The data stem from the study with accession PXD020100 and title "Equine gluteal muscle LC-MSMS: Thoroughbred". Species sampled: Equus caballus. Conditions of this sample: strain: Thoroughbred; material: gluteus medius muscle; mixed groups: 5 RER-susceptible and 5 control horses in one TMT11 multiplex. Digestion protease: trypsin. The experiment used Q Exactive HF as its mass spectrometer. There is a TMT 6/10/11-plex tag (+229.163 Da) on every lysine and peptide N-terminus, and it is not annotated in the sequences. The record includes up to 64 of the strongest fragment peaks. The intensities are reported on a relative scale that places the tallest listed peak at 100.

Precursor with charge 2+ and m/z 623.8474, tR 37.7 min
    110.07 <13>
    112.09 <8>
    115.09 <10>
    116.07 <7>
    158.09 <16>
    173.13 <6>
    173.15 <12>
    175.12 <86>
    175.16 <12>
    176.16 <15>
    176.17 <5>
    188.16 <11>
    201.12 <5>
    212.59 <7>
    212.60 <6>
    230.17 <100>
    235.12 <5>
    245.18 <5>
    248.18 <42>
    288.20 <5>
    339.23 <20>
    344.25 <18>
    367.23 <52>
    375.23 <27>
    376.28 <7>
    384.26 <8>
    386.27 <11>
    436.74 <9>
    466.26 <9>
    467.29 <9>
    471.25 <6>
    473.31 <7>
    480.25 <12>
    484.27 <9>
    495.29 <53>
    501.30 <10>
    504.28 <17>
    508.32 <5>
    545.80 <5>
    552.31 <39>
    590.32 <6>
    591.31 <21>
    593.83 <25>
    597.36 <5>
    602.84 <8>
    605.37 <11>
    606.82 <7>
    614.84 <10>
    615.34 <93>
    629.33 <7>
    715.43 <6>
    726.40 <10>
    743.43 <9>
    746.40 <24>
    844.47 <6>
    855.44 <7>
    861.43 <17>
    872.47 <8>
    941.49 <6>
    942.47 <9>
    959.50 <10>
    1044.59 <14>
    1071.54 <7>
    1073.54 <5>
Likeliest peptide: RDLEESIR [99%]
PTMs: only the fixed ones
Monoisotopic mass: 1245.6880 Da
Precursor error: -6.2 ppm
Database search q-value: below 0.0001
Protein's organism: Equus caballus
Residues whose order the peaks leave open: L3-E4
Labelled peaks:
| m/z | ion |
|---|---|
| 175.12 | y(1) |
| 288.20 | y(2) |
| 375.23 | y(3) |
| 504.28 | y(4) |
| 746.40 | y(6) |
| 861.43 | y(7) |
| 386.27 | b(1) |
| 501.30 | b(2) |
| 743.43 | b(4) |
| 872.47 | b(5) |
| 436.74 | b(5) 2+ |
| 959.50 | b(6) |
| 480.25 | b(6) 2+ |
| 158.09 | y(1)-NH3 |
| 484.27 | b(2)-NH3 |
| 597.36 | b(3)-NH3 |
| 726.40 | b(4)-NH3 |
| 855.44 | b(5)-NH3 |
| 941.49 | b(6)-H2O |
| 942.47 | b(6)-NH3 |
| 471.25 | b(6)-H2O 2+ |
| 715.43 | a(4) |
| 844.47 | a(5) |
| 614.84 | prec-H2O 2+ |
| 615.34 | prec-NH3 2+ |
| 173.13 | SI-CO internal |
| 201.12 | SI internal |
| 112.09 | imm(R-NH3) |
| 230.17 | whole tag |